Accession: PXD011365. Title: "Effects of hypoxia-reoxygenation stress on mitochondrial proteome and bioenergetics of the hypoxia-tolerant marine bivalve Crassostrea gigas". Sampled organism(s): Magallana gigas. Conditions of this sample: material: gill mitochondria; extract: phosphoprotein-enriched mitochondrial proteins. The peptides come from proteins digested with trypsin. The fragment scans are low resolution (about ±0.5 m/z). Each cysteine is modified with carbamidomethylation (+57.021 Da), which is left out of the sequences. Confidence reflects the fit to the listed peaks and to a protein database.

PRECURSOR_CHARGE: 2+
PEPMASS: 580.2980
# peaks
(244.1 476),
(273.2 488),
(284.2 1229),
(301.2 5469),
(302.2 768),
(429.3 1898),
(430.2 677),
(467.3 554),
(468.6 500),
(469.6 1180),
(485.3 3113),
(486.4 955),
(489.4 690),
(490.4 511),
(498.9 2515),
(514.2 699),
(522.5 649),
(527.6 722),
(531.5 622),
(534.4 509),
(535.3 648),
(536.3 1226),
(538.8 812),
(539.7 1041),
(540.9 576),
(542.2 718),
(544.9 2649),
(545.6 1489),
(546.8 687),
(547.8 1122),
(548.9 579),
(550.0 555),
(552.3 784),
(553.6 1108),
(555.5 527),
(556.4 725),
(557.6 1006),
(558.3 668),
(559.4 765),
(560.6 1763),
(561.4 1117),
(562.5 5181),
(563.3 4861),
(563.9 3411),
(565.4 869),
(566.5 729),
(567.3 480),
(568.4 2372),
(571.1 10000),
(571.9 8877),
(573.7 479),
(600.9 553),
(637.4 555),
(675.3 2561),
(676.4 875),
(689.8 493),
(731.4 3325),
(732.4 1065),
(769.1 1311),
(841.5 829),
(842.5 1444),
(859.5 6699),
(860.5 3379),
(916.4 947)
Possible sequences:
#1 YHQFVPGSPK 0.99
Formula: C55H78N14O14; Calculated mass: 1158.5822 Da; Precursor error: -0.6 ppm; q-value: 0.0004; Order not fixed by the main ion series: F4-V5, P6-S8, P9-K10
Peak labels:
mz,ion
244.1,y2
273.2,a2
301.2,b2
429.3,b3
467.3,y5-18
485.3,y5
486.4,y5 isotope
498.9,y9^2+
558.3,b4-18
571.1,parent-18^2+
675.3,b5
676.4,b5 isotope
731.4,y7
732.4,y7 isotope
841.5,y8-18
842.5,y8-17
859.5,y8
860.5,y8 isotope
916.4,b8